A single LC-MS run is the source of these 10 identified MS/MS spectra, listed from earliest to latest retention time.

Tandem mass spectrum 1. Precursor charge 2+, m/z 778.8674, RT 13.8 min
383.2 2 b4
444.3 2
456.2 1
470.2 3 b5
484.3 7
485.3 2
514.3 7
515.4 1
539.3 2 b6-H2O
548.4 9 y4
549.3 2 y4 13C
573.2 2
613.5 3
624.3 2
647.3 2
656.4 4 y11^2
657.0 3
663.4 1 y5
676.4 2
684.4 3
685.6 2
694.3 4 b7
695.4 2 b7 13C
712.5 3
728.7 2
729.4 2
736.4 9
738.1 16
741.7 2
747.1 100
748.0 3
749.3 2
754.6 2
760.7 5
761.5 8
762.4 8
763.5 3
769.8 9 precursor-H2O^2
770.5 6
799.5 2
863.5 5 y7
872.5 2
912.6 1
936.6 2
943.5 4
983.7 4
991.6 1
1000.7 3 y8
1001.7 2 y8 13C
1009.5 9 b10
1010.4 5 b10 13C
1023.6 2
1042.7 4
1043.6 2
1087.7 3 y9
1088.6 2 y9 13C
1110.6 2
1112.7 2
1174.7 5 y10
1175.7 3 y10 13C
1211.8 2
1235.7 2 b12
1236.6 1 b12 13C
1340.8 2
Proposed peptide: GGMHSSHSLDLIM[Oxidation]R (prob. 99%)
From protein: Uncharacterized protein (Tb07.21H15.390, Q57XS1)
Location: 74-87

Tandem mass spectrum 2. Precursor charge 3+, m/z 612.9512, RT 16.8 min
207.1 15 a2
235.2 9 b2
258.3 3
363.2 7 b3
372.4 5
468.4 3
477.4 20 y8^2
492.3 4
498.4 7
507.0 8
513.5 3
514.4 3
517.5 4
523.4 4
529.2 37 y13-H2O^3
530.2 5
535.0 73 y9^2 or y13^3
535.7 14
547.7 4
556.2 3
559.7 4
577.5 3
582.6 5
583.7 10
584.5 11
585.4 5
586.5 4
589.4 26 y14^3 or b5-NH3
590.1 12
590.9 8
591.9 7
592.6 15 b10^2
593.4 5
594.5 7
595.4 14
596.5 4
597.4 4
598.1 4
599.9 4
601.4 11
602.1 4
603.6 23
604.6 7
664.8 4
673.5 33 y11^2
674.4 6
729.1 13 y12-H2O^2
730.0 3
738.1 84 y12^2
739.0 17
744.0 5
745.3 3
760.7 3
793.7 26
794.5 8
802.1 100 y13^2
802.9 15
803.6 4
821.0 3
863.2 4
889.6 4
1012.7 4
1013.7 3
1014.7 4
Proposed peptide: AYQENYDPTTYSTKR (prob. 90%)
From protein: Mitochondrial ribosomal protein S18 (Tb10.6k15.3900, Q38AS2)
Location: 189-203

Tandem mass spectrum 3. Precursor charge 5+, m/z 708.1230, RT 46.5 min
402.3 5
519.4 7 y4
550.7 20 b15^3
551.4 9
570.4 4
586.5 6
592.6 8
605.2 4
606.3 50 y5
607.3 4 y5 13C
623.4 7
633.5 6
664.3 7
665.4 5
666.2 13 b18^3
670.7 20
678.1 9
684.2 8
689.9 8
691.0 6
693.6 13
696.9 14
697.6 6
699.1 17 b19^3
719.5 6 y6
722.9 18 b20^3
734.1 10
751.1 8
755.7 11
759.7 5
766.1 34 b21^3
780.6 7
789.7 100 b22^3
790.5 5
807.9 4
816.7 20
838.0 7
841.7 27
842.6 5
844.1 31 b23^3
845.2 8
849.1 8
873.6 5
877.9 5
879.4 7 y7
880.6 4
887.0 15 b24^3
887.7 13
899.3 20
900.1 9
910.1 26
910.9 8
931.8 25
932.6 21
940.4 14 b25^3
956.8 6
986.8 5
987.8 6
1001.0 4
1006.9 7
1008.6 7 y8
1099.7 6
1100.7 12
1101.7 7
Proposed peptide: RALETHPDQGGNKEDFAEVAEAYEC[Carbamidomethyl]LSNEEK (prob. 90%)
From protein: Chaperone protein DNAJ, putative (Tb09.211.3680, Q38DE1)
Location: 62-92

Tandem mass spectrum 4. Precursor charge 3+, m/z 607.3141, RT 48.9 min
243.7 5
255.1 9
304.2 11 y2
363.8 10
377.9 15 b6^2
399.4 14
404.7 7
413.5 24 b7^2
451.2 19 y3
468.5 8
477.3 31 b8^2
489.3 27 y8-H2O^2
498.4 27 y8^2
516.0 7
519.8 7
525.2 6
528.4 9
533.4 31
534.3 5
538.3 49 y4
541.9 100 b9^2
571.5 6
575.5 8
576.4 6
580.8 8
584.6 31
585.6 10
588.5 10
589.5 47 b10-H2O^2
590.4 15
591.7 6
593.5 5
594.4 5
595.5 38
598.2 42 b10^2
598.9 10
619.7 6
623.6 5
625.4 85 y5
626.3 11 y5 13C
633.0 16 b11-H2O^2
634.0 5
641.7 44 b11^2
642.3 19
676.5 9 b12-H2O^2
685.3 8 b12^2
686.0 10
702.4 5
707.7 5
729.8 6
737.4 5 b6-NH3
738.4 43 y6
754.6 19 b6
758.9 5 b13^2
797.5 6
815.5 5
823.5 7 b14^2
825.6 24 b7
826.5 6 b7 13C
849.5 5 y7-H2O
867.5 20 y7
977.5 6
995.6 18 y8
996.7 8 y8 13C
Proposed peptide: QRIENIAQELSSFER (prob. 99%)
From protein: Uncharacterized protein (Tb11.47.0024, Q387C7)
Location: 543-557

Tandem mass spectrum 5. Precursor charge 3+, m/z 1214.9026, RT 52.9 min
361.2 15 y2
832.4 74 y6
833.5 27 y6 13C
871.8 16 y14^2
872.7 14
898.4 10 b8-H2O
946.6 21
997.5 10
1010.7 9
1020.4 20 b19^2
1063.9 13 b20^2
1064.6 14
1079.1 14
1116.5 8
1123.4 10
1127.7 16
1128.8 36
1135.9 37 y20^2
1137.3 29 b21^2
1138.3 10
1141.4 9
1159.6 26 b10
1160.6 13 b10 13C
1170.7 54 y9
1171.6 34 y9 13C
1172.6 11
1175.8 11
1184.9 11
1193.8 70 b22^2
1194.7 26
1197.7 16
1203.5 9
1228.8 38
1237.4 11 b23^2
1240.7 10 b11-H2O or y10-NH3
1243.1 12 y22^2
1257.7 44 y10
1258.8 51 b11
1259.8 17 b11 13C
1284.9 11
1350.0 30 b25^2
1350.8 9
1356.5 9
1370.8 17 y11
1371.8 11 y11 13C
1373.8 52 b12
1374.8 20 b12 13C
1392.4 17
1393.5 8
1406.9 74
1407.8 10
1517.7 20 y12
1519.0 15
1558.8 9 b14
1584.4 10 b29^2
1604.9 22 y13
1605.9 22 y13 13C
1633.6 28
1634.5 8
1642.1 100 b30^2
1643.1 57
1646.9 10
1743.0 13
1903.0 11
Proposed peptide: STNDRLTQQDVDNASGQAHSFISPQLPQMDWR (prob. 90%)
From protein: Uncharacterized protein (Tb10.406.0510, Q389T7)
Location: 49-80

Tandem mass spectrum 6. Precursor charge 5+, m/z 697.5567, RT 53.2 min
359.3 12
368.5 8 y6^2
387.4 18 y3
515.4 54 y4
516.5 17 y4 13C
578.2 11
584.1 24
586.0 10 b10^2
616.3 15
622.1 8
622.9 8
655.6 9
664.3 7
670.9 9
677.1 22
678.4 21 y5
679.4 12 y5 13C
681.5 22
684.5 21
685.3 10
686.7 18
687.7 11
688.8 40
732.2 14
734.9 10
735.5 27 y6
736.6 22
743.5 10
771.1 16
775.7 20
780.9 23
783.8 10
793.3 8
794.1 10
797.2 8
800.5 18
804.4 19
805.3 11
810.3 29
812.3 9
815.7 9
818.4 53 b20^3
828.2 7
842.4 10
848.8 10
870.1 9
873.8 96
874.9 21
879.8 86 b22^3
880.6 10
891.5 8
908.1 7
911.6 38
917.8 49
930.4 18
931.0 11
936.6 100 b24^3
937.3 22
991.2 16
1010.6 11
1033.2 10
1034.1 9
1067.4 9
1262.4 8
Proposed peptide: LIEETSHMNDHRNPLIHDWLPSIGYQVLR (prob. 90%)
From protein: 3-hydroxyacyl-CoA dehydrogenase C-terminal domain-containing protein (Tb10.70.3190, Q38BJ2)
Location: 1008-1036

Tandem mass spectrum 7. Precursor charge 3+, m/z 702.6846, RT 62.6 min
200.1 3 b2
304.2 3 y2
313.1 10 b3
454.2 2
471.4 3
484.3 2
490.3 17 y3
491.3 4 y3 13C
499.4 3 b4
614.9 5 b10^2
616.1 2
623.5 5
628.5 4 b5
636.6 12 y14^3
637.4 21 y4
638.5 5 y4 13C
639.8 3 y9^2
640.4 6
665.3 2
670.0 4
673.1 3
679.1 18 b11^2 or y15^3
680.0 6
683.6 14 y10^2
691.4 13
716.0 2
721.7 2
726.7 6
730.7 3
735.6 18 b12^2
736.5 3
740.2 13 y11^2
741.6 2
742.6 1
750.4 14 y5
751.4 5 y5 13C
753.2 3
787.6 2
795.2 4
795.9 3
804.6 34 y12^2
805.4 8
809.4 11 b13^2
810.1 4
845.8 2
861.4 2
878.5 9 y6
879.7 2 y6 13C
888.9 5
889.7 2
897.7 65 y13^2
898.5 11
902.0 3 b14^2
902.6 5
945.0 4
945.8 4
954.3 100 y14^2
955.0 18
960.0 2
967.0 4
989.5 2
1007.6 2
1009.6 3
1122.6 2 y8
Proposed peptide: AQLWELSRDEQLFWER (prob. 99%)
From protein: Uncharacterized protein (Tb10.70.3840, Q38BP1)
Location: 338-353

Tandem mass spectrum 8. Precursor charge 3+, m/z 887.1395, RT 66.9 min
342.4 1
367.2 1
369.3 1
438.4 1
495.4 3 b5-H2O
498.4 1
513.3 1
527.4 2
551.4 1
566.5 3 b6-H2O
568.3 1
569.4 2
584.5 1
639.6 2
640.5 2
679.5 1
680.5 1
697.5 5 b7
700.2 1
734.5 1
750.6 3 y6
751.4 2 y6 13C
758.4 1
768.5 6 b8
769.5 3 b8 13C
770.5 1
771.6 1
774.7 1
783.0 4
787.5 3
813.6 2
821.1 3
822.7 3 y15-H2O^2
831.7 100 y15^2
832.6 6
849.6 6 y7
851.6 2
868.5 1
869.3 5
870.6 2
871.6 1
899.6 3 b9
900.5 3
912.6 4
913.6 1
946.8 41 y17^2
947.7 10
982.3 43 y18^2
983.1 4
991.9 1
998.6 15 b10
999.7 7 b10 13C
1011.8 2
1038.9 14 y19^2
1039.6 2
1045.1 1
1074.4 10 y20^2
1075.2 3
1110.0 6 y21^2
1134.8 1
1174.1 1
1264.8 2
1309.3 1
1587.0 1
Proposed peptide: EALQAALAMVPPGFEVADVPRPPQR (prob. 99%)
From protein: Uncharacterized protein (Tb11.01.3500, Q383B7)
Location: 79-103

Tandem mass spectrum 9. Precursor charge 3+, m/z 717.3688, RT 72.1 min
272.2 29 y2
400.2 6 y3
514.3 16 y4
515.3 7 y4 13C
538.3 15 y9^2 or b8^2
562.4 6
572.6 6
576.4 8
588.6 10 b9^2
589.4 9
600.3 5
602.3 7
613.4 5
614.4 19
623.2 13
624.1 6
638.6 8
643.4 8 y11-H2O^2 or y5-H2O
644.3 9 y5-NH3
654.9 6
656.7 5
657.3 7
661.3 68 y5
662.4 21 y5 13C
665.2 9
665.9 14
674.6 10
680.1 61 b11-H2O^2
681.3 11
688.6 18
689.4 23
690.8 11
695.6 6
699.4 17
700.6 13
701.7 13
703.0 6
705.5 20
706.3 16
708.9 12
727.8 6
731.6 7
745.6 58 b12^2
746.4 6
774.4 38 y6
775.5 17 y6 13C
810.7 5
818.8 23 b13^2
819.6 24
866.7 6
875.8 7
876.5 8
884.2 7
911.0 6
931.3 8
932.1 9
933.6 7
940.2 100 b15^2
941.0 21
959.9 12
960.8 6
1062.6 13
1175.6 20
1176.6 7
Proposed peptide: RM[Oxidation]PWPYDLTSLIFNQPR (prob. 85%)
From protein: 30S Ribosomal protein S17, putative (Tb09.211.2580, Q38DP8)
Location: 73-89

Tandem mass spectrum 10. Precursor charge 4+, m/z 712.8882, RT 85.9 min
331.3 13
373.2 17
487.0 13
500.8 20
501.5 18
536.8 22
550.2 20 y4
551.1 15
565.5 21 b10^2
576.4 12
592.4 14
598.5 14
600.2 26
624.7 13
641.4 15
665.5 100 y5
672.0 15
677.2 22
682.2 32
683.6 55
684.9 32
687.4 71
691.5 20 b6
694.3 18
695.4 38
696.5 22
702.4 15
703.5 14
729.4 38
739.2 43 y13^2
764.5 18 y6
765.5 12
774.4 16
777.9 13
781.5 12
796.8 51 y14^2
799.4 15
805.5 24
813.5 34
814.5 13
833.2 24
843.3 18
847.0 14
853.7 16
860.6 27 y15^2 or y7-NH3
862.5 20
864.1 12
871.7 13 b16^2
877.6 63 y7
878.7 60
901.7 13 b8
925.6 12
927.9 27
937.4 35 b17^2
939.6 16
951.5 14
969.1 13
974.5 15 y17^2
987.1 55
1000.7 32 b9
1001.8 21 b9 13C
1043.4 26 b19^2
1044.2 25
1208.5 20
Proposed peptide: TIIHLLPLVEQDPGTNMVLVDDIFR (prob. 99%)
From protein: Mitochondrial RNA binding complex 1 subunit (Tb10.70.7960, Q38CK0)
Location: 110-134

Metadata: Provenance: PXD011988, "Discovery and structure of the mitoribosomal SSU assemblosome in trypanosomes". The biological source of the sample is Trypanosoma brucei brucei TREU927. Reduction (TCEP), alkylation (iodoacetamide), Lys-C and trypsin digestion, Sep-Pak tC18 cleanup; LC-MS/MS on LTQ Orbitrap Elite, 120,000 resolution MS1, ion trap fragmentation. For digestion, trypsin was used. The mass spectrometer used for acquisition was LTQ Orbitrap Elite. Fragments were measured at unit resolution, so match them within 0.5 m/z.